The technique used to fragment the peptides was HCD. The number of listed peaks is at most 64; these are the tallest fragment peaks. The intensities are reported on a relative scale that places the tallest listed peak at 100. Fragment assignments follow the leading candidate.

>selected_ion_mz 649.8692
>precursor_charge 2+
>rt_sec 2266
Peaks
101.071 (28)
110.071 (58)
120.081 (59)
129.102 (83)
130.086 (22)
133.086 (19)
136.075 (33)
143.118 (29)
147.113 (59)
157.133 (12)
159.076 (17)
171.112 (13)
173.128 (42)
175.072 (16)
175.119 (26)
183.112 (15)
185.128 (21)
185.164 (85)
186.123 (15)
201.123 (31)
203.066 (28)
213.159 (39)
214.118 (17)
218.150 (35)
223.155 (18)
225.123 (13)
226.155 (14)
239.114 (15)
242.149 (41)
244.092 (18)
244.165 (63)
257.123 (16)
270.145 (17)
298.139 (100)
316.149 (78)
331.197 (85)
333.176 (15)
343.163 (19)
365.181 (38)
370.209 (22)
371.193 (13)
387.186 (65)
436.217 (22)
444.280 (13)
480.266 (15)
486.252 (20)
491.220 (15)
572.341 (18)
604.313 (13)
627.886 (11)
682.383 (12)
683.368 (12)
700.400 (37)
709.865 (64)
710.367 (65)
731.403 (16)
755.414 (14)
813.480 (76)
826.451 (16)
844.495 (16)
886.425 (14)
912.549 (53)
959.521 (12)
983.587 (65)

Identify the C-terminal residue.
Lysine, written K.

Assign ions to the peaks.
147.11,y1
244.17,y2
331.20,y3
444.28,y4
572.34,y5
700.40,y6
813.48,y7
912.55,y8
983.59,y9
203.07,b2
316.15,b3
387.19,b4
486.25,b5
129.10,y1-18
130.09,y1-17
226.16,y2-18
682.38,y6-18
683.37,y6-17
298.14,b3-18
710.37,b7-17
175.07,a2
143.12,internal AV-28
157.13,internal IA-28
171.11,internal AV
173.13,internal SI-28
183.11,internal SI-18
185.13,internal IA
185.16,internal VI-28
201.12,internal SI
213.16,internal VI
242.15,internal IQ
257.12,internal QQ
370.21,internal IQQ
101.07,immonium Q

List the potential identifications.
DSIAVIQQLSPK
Conf.: 0.99
Other contenders: none in contention

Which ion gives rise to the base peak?
m/z 298.139: b3-18, the first 3 residues (DSI), charge 1+ after loss of water.